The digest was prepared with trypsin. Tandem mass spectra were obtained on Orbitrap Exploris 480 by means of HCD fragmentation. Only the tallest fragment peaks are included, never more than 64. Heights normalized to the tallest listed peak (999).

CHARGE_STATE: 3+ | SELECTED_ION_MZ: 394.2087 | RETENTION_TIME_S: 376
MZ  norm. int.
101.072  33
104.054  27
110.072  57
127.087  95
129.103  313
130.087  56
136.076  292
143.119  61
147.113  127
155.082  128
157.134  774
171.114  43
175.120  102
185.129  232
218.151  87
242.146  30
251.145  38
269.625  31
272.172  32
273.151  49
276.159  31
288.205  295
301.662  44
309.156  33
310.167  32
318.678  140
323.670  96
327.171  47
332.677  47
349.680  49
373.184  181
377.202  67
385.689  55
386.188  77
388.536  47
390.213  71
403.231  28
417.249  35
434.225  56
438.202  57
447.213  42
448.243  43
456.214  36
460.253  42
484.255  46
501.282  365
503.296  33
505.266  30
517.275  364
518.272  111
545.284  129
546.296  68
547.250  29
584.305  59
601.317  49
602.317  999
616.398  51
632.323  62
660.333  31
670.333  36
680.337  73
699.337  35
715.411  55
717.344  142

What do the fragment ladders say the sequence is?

Converting the precursor at m/z 394.2087 (3+) to neutral mass gives 1179.604 Da.

Starting from water plus a proton (19.018), the y series reads from the C-terminus:
y1 175.120: +156.102 = R
y2 288.205: +113.085 = L/I
y3 403.231: +115.026 = D
y4 460.253: +57.022 = G
y5 517.275: +57.022 = G
y6 680.337: +163.062 = Y
Whole peptide (MH+) minus the last y ion: 500.27 = unidentified residues

For the b series, read from the N-terminus and start from a proton (1.007):
b ion 373.184: +372.177 = a gap consistent with W + W
b ion 501.282: +128.098 = K

Together the steps give {372.177}KYGGDLR, with each open stretch written as its mass. L stands for leucine or isoleucine, which have the same mass.

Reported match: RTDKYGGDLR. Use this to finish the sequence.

372.177: RTD, 372.176 by calculation
Its calculated mass is 1179.600 Da, and the precursor gives 1179.604.

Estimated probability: 99%
Peak identities: imm(Y) (136.076) | y1 (175.120) | b4^2 (251.145) | y2 (288.205) | b5-18^2 (323.670) | b5^2 (332.677) | b3 (373.184) | precursor-17^3 (388.536) | y3 (403.231) | b8-18^2 (438.202) | b8^2 (447.213) | y4 (460.253) | b4-17 (484.255) | b4 (501.282) | y5 (517.275) | y6 (680.337)